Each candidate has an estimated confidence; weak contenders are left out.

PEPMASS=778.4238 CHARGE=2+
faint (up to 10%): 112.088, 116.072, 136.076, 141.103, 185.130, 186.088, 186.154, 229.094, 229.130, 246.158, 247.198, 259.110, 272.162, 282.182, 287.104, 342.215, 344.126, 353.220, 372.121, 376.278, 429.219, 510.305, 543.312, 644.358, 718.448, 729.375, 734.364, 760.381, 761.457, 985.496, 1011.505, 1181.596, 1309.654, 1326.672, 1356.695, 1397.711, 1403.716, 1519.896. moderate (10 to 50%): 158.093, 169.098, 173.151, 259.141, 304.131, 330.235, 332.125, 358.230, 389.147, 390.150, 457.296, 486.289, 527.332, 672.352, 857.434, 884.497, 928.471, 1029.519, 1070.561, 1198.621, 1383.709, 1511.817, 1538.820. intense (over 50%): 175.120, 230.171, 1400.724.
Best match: (tmt)-QQGEGQATPALAR, probability 0.99
Calculated mass: 1554.8317 Da; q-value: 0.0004; Species: Cupriavidus necator; Stretches of unproven order: P9-L11
Marked peaks: tag ion = 230.171; y1 = 175.120; b1 = 358.230; y12 = 1198.621; b8 = 1029.519; b7 = 928.471; a1 = 330.235; y9 = 884.497; y11 = 1070.561; b4 = 672.352; y5 = 527.332; b6 = 857.434; b2 = 486.289; y1-NH3 = 158.093; int. PAL = 282.182; imm. R-NH3 = 112.088; y5-NH3 = 510.305; y12-NH3 = 1181.596; b5 = 729.375; a4 = 644.358; y2-NH3 = 229.130; y2 = 246.158; b8-H2O = 1011.505; b3 = 543.312; int. PALA = 353.220; y3-NH3 = 342.215

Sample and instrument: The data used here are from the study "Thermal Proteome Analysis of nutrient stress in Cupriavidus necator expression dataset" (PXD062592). Source species: Cupriavidus necator H16. Conditions of this sample: strain: H16; material: cells. Protease for the digest: trypsin. The mass spectrometer was Q Exactive. Note that fragments of known charge are reported as if singly charged.